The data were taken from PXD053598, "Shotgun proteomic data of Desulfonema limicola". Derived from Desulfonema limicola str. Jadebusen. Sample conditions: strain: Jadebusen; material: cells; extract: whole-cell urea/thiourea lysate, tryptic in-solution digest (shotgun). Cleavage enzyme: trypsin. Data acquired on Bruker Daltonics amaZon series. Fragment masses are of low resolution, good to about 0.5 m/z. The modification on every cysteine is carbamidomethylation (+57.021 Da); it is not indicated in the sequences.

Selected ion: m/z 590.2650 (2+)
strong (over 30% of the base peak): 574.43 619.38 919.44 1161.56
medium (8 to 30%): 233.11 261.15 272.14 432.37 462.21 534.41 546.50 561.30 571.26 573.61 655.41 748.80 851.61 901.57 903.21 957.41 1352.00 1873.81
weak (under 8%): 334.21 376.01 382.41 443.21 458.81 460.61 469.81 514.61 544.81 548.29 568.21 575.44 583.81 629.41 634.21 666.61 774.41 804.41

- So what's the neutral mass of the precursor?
  It comes to 1178.515 Da, via (m/z − 1.00728) × 2.

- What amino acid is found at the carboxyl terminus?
  Arginine (R).

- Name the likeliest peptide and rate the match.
  IFDQDECPR
P(correct): 0.99
Also possible: none

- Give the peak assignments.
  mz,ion
272.14,y2
432.37,y3
561.30,y4
804.41,y6
919.44,y7
460.61,y7^2
261.15,b2
376.01,b3
619.38,b5
901.57,y7-H2O
233.11,a2